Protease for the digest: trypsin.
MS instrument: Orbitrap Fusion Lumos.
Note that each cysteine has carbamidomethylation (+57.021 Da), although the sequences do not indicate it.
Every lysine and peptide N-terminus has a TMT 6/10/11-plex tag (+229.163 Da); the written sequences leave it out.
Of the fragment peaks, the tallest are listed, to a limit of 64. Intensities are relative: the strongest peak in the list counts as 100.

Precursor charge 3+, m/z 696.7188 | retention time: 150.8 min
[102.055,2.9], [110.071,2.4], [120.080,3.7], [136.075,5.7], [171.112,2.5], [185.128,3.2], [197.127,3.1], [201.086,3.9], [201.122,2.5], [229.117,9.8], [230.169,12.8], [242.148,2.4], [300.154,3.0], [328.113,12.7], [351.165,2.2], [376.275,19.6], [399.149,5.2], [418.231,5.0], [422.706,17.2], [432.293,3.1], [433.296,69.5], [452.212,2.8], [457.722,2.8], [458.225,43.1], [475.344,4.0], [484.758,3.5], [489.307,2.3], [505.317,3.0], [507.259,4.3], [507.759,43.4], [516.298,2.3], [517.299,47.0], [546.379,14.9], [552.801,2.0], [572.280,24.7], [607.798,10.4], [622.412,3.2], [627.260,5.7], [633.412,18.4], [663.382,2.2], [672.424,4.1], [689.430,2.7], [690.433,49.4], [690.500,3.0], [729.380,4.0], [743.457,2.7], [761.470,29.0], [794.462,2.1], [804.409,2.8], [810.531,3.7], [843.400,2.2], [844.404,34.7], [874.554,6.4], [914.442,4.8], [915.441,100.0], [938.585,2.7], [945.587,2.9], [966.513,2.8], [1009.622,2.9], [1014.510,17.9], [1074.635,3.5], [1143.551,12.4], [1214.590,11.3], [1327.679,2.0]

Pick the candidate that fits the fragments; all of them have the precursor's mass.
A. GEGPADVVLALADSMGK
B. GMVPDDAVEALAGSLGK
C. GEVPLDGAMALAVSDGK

B fits best. b and y ions matched: 2 for A, 18 for B and 2 for C.

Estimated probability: 0.99
Peak annotations: [(102.055, "imm. E"), (171.112, "int. AV"), (185.128, "int. AL"), (197.127, "int. VP"), (201.086, "int. EA"), (201.122, "int. SL"), (229.117, "int. VE"), (230.169, "tag ion"), (242.148, "int. LAG"), (300.154, "int. AVE"), (328.113, "int. PDD"), (376.275, "y1"), (399.149, "int. PDDA"), (418.231, "b2"), (433.296, "y2"), (489.307, "a3"), (517.299, "b3"), (546.379, "y3"), (627.260, "int. PDDAVE"), (633.412, "y4"), (672.424, "y5-18"), (690.433, "y5"), (729.380, "b5"), (743.457, "y6-18"), (761.470, "y6"), (844.404, "b6"), (874.554, "y7"), (915.441, "b7"), (945.587, "y8"), (1014.510, "b8"), (1074.635, "y9"), (1143.551, "b9"), (1214.590, "b10"), (1327.679, "b11")]